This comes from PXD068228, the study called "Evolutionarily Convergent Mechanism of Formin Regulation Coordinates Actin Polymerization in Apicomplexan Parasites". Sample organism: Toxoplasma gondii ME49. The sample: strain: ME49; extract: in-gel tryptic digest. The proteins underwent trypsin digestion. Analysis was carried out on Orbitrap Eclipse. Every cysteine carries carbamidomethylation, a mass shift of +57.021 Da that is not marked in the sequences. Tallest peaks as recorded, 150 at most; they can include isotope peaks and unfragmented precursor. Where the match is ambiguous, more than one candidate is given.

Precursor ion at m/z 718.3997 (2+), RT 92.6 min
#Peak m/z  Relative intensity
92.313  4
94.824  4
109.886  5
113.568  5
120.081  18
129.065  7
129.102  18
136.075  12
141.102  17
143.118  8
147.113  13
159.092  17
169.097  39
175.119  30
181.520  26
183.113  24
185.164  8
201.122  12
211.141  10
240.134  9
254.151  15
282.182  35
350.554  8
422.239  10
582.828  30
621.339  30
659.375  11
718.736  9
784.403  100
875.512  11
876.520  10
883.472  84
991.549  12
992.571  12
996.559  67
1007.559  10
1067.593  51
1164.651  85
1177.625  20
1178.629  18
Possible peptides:
  LSAPALVYFEAVR (prob. 99%)
Mods: none | Chemical formula: C68H106N16O18 | Organism: Toxoplasma gondii | Neutral mass: 1434.785 Da
Fragment ions: y(6) 784.403; y(10) 1164.651; y(7) 883.472; y(8) 996.559; y(9) 1067.593; AP internal 169.097; PAL internal 282.182; y(5) 621.339; y(1) 175.119; y(10)++ 582.828; b(2)-H2O 183.113; imm F 120.081; AP-CO internal 141.102; b(3)-H2O 254.151; b(2) 201.122; imm Y 136.075; b(5)-H2O 422.239; APA internal 240.134